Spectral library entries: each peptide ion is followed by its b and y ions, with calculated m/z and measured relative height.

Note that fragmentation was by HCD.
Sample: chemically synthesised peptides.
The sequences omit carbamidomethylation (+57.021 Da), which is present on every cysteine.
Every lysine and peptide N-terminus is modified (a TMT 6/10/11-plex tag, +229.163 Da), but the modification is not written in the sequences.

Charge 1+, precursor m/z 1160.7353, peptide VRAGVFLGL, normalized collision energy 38
329.2386 100 b1
485.3397 98 b2
556.3768 14 b3
613.3983 14 b4
712.4667 20 b5
832.5040 30 y8
859.5352 23 b6
1029.6406 36 b8

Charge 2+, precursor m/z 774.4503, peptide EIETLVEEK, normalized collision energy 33
359.2128 100 b1
376.2757 84 y1
472.2969 42 b2
505.3183 61 y2
601.3395 77 b3
634.3609 75 y3
702.3871 57 b4
733.4293 65 y4
815.4712 80 b5
846.5134 34 y5
914.5396 58 b6
947.5611 62 y6
1043.5822 48 b7
1076.6036 51 y7
1172.6248 33 b8
1189.6877 58 y8

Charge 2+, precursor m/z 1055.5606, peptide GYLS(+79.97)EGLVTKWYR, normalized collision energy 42
175.1190 44 y1
287.1917 94 b1
338.1823 12 y2
450.2550 100 b2
524.2616 19 y3
563.3391 34 b3
626.3742 9 y8++
881.5195 10 y4
982.5671 14 y5
1081.6356 8 y6
1251.7411 22 y8
1380.7837 5 y9

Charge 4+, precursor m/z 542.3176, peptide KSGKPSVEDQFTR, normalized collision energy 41
175.1190 62 y1
276.1666 9 y2
294.2177 10 b1++
337.7337 6 b2++
363.5847 14 b4+++
366.2444 6 b3++
395.9356 2 b5+++
423.2350 9 y3
424.9463 25 b6+++
457.9691 15 b7+++
500.9833 20 b8+++
539.3256 100 b9+++
544.8734 9 b4++
551.2936 72 y4
582.0118 25 b10+++
587.4281 4 b1
593.3998 5 b5++
631.0346 2 b11+++
636.9158 3 b6++
664.7172 9 b12+++
666.3206 14 y5
686.4500 2 b7++
718.3907 1 y10++
746.9015 3 y11++
750.9713 2 b8++
790.4175 7 y12++
795.3632 9 y6
808.4847 12 b9++
872.5140 4 b10++
894.4316 5 y7
981.4636 7 y8
1078.5164 23 y9

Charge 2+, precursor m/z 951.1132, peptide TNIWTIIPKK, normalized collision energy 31
331.2179 9 b1
376.2757 11 y1
445.2608 15 b2
528.8809 2 y5++
558.3448 31 b3
579.4047 2 y6++
672.4444 5 y7++
728.9865 2 y8++
733.5336 2 y2
744.4242 23 b4
763.4789 7 b9++
786.0079 5 y9++
830.5864 100 y3
845.4719 22 b5
943.6705 29 y4
958.5559 30 b6
1056.7545 15 y5
1071.6400 58 b7
1157.8022 25 y6
1343.8815 26 y7
1456.9656 3 y8
1525.9507 2 b9
1571.0085 5 y9

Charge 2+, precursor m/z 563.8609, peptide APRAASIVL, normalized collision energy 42
132.1019 18 y1
231.1703 35 y2
301.2073 39 b1
313.2028 6 b4++
344.2544 9 y3
348.7213 10 b5++
392.2374 100 b6++
448.7794 55 b7++
498.3136 44 b8++
554.3612 3 b3
696.4354 4 b5
729.4617 2 y7
783.4675 25 b6
826.5145 20 y8
896.5515 19 b7
995.6199 2 b8

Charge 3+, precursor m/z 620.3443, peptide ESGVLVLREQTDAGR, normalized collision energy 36
175.1190 26 y1
232.1404 4 y2
303.1775 100 y3
359.2128 10 b1
418.2045 4 y4
446.2448 2 b2
503.2663 12 b3
519.2521 6 y5
542.3398 10 b8++
572.8071 2 y10++
602.3347 30 b4
606.8611 4 b9++
647.3107 8 y6
670.8904 4 b10++
707.3940 4 y13++
715.4188 36 b5
721.4142 6 b11++
750.9101 12 y14++
778.9277 98 b12++
814.4872 22 b6
842.9570 12 b14++
927.5712 4 b7